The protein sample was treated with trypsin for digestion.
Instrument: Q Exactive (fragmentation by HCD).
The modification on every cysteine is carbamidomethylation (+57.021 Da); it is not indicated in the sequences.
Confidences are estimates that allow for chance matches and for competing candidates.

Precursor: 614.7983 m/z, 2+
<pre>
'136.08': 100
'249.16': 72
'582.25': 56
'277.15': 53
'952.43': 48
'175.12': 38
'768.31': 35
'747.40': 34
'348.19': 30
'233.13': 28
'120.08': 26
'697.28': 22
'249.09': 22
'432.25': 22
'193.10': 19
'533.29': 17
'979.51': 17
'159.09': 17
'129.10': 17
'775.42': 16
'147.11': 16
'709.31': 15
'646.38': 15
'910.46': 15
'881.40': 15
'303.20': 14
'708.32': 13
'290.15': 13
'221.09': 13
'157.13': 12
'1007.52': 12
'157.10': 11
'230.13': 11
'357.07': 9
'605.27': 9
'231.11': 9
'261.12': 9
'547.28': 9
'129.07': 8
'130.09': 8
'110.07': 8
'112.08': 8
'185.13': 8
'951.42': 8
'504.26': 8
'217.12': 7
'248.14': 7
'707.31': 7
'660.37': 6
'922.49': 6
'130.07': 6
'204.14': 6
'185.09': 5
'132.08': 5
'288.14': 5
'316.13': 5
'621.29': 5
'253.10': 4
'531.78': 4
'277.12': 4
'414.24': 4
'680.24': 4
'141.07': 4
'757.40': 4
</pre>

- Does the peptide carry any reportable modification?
  Yes. Modification list: deamidation on N6.

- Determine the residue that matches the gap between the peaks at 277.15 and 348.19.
  Taking the difference yields 71.04, in agreement with alanine (A), residue mass 71.04.

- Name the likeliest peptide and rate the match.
  YLAIAN[Deamidated]YEDR (prob. 99%)

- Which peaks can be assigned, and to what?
  136.08,imm. Y
157.13,internal LA-CO
175.12,y1
185.13,internal LA
249.16,a2
277.15,b2
290.15,y2
348.19,b3
582.25,y4
697.28,y5
768.31,y6
881.40,y7
952.43,y8

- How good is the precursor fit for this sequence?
  The deviation from the calculated m/z of 614.7959 is +4.0 ppm.

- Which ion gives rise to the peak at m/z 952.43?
  The peak at m/z 952.43 belongs to y8, i.e. the last 8 residues (AIANYEDR), charge 1+.

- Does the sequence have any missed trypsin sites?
  The peptide contains none.

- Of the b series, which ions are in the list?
  b2 and b3.